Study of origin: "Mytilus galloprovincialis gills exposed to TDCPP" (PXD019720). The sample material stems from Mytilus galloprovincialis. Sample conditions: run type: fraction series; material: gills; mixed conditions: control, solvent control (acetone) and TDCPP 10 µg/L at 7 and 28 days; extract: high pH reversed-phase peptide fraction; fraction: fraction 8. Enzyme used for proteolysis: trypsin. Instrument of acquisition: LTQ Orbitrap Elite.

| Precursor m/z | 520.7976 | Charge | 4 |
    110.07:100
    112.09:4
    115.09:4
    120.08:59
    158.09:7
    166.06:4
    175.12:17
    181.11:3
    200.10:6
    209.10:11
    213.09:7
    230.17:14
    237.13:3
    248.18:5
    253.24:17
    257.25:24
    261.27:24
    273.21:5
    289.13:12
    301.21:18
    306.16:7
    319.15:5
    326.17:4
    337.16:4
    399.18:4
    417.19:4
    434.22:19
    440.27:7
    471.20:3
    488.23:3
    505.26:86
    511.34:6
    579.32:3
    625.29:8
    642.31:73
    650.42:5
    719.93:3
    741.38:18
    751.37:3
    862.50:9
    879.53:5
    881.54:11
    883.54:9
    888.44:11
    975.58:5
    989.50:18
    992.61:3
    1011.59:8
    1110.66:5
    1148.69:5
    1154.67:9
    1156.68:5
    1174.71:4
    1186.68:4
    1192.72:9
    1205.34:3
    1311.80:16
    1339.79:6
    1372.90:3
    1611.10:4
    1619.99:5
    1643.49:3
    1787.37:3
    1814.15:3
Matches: {"(+229.16)-APIRPDIVTFVHAQMR": "99%"}
Modified residues: a TMT 6/10/11-plex tag on the N-terminus; Error: -0.1 ppm; Explained intensity: 78%; Bond coverage: 12 of 15; Precursor neutral mass: 2079.161 Da; Residues the ladder does not order: P2-I3, R4-D6
Peak identities: 110.07 (imm(H)), 505.26 (y4), 642.31 (y5), 120.08 (imm(F)), 434.22 (y3), 989.50 (y8), 741.38 (y6), 301.21 (b1), 175.12 (y1), 1311.80 (a10), 230.17 (whole tag), 289.13 (y2-NH3), 209.10 (internal-HA), 888.44 (y7), 1192.72 (b9), 862.50 (b6-NH3), 625.29 (y5-NH3), 440.27 (b6(2+)), 158.09 (y1-NH3), 213.09 (internal-PD), 306.16 (y2), 1339.79 (b10), 511.34 (b3), 200.10 (internal-AQ), 879.53 (b6), 975.58 (b7-NH3), 650.42 (b4-NH3), 273.21 (a1), 326.17 (internal-PDI), 337.16 (internal-HAQ), 1174.71 (b9-H2O), 417.19 (y3-NH3), 112.09 (imm(R-NH3)), 579.32 (internal-PIRPD), 992.61 (b7), 719.93 (b11(2+)), 488.23 (y4-NH3), 181.11 (internal-HA-CO), 237.13 (internal-VH)